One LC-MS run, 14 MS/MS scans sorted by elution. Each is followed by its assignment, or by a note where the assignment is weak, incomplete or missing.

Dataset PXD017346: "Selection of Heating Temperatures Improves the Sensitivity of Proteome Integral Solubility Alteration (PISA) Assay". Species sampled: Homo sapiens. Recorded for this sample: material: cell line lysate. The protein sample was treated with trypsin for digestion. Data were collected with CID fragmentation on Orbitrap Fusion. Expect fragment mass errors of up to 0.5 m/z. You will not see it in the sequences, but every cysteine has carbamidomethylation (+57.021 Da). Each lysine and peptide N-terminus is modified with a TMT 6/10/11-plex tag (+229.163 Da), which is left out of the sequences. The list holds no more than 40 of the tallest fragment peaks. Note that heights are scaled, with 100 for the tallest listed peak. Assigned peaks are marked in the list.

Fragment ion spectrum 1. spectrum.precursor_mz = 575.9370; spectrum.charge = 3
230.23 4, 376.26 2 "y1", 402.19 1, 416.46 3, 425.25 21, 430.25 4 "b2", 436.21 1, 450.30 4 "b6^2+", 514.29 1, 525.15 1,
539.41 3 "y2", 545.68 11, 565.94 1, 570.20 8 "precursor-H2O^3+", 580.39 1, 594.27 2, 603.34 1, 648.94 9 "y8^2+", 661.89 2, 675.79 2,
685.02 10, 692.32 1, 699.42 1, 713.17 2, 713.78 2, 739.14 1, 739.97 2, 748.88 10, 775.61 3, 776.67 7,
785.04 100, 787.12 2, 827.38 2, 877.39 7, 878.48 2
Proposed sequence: AECSAEQCYK plus a sodium ion in place of a proton (+21.982 Da), site not determined
Estimated probability: 40%

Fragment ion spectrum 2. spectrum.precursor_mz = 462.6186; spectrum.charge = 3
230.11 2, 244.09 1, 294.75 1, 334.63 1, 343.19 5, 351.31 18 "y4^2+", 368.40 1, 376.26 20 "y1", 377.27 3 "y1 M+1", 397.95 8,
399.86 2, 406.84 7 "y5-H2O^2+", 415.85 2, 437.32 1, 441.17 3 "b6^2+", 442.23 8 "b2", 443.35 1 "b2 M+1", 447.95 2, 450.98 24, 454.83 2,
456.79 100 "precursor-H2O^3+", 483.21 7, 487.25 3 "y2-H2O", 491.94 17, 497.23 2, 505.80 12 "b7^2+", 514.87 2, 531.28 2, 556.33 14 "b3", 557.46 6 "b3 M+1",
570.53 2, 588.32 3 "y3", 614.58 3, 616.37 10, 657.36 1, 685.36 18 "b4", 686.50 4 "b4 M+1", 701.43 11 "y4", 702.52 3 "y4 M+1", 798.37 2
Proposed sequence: LVNELT[-18.0106]EK
Estimated probability: 55%
Could also be: LVNELTE[-18.0106]K (confidence 35%)
Too few site-determining ions to place the modification firmly.
Protein's organism: Homo sapiens

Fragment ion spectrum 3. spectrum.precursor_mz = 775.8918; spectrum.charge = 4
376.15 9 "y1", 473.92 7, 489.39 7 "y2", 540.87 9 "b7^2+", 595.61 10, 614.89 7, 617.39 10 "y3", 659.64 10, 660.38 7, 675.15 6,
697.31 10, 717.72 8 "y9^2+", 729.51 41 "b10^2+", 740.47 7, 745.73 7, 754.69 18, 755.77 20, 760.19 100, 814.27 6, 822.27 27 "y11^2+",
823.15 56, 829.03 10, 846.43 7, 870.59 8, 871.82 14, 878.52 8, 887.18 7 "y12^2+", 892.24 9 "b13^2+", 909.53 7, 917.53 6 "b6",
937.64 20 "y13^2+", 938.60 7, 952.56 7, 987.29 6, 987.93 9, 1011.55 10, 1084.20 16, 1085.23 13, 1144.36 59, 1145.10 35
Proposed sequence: RGFEVVYM[+15.9949]TEPIDEYCVQQLK with a sodium ion in place of a proton (+21.982 Da); the site is not settled
Estimated probability: 90%
Protein's organism: Homo sapiens

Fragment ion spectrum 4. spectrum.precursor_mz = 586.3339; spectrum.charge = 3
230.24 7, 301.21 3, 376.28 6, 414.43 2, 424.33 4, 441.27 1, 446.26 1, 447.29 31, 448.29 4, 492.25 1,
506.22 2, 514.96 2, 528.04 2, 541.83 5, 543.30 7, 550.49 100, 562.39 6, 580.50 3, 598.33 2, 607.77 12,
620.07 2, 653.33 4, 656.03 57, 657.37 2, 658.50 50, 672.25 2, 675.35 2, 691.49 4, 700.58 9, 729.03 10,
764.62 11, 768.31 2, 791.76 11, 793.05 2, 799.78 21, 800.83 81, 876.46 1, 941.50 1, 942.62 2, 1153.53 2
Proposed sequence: no confident match

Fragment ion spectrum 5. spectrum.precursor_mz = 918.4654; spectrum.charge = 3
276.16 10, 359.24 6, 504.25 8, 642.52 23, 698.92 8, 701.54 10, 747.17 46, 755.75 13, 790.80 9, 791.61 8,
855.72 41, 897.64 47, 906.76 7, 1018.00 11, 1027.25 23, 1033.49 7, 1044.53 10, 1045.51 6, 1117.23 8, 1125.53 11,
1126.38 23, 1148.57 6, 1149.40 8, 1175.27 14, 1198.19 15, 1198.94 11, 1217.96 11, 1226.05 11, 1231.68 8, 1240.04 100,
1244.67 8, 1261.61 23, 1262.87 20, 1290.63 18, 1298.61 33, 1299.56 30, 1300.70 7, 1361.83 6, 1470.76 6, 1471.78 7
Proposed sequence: no reliable match

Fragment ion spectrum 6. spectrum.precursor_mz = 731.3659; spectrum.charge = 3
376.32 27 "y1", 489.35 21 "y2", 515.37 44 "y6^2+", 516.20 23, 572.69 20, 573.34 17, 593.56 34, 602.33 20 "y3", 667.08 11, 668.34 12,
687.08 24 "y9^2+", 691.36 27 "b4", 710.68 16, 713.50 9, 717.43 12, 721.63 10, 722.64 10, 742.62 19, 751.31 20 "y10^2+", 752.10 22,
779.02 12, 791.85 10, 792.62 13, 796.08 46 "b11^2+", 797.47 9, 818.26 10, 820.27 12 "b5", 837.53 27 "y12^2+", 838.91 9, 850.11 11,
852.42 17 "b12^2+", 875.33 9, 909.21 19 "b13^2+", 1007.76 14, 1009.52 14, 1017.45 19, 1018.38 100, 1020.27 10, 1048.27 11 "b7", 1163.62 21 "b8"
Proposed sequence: CEGDEVEDLYELLK plus a sodium ion in place of a proton (+21.982 Da), site not determined
Estimated probability: 90%
Protein's organism: Homo sapiens

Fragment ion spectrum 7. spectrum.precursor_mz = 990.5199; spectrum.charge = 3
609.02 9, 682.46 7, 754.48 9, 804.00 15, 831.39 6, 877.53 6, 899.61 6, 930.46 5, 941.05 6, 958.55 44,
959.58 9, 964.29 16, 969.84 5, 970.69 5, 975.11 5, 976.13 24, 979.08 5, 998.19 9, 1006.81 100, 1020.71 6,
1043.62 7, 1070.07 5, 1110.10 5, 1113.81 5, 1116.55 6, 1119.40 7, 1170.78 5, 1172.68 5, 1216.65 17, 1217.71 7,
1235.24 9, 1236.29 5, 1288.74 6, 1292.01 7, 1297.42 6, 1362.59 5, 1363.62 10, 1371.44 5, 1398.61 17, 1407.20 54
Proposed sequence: unknown

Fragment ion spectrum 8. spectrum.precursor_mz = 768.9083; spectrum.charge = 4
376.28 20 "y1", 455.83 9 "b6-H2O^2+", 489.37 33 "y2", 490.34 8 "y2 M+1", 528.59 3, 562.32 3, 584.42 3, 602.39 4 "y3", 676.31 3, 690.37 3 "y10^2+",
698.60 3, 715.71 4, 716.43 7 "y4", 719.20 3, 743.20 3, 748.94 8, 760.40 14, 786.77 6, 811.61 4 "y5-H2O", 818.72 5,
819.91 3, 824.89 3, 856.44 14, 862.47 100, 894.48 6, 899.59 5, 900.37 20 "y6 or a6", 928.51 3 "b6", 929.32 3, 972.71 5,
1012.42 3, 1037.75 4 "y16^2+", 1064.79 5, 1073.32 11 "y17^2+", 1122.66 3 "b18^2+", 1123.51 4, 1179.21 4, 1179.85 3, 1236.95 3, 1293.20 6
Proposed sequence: IIQNTEAGTEDYEDLTQALNLIK with a sodium ion in place of a proton (+21.982 Da) (unlocalised)
Estimated probability: 40%

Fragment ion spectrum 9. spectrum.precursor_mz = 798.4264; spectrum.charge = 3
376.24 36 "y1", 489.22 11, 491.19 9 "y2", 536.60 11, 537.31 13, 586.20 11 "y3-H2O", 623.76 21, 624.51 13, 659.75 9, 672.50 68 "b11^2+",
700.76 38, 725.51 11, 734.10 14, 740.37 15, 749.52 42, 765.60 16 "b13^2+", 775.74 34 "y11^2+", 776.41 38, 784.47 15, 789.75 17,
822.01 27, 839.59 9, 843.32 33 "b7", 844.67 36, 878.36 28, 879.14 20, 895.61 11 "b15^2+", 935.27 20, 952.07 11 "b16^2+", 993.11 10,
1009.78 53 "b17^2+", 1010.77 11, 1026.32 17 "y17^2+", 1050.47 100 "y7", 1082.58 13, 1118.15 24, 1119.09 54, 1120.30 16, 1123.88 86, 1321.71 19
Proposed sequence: LGGSLADSYLDEGFLLDK with a sodium ion in place of a proton (+21.982 Da); the site is not settled
Estimated probability: 40%

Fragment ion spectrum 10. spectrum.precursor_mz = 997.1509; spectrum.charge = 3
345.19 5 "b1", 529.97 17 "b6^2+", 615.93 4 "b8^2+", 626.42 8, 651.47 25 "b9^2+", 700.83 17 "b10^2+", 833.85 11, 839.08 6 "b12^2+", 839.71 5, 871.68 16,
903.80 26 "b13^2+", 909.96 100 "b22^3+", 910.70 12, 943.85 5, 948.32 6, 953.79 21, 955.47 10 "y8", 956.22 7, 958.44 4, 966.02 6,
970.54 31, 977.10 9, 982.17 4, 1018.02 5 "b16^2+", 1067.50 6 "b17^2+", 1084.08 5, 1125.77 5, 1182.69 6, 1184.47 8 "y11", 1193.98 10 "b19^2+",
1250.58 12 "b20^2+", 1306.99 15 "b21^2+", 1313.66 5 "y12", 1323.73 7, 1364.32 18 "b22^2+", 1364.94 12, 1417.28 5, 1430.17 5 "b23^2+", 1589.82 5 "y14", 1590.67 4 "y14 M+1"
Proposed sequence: DKPSGDTAAVFEEGGDVDDLLDMI, carrying a sodium ion in place of a proton (+21.982 Da) at an undetermined site
Estimated probability: 90%
Protein's organism: Homo sapiens

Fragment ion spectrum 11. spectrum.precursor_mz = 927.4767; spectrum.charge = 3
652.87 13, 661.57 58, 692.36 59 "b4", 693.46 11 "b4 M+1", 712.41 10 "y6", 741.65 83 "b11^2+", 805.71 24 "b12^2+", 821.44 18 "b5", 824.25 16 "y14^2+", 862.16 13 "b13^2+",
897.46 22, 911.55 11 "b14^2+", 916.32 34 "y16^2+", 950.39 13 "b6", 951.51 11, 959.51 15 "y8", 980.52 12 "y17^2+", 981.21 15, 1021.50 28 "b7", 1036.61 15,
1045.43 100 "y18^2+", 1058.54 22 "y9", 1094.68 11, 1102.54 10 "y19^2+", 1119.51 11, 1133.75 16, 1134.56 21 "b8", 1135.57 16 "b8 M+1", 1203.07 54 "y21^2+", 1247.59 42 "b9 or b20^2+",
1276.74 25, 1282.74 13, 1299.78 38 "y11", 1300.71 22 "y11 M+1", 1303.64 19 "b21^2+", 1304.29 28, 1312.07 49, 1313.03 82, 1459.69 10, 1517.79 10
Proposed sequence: FSLDEEAILPDQIVCSPVPMLR with a sodium ion in place of a proton (+21.982 Da); the site is not settled
Estimated probability: 90%
Protein's organism: Homo sapiens

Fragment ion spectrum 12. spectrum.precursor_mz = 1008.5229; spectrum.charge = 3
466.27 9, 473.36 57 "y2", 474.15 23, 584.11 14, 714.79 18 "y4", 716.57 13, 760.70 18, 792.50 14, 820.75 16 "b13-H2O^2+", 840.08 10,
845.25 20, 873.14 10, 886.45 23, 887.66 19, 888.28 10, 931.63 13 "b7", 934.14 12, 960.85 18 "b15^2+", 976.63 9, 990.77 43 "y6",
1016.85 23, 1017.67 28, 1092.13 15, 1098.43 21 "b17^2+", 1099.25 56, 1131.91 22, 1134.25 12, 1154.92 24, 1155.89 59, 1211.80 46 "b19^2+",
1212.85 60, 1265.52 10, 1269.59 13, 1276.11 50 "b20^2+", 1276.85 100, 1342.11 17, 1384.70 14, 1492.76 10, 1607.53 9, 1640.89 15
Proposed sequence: DSVTSPDMDEITHDFLYILQPK picked at isotope +1
Estimated probability: 90%
Elemental formula: C130[13C]8H214N28[15N]2O43S | Protein's organism: Homo sapiens

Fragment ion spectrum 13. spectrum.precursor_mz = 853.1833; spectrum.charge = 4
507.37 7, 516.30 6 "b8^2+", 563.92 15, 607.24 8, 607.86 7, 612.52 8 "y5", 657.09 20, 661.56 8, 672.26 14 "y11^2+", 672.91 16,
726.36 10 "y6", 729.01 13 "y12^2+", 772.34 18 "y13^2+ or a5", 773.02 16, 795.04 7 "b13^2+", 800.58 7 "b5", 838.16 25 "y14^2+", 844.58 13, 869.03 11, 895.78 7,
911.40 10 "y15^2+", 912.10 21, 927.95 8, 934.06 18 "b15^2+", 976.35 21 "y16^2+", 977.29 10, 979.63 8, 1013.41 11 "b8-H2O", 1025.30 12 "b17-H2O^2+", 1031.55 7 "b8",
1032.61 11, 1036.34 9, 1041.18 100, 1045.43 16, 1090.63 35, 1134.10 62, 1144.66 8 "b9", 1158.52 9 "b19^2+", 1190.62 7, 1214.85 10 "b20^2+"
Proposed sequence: LDLDNSGSLSVEEFMSLPELQQNPLVQR + a sodium ion in place of a proton (+21.982 Da) (site open)
Estimated probability: 40%

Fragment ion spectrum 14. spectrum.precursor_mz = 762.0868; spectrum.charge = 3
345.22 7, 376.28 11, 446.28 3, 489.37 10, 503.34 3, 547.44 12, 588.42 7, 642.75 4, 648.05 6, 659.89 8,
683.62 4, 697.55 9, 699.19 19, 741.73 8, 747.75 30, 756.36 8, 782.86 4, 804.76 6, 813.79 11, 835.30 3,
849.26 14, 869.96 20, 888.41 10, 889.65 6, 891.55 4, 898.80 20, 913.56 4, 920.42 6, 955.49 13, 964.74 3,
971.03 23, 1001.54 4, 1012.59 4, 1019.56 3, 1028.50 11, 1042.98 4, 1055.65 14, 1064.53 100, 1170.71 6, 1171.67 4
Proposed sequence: not identified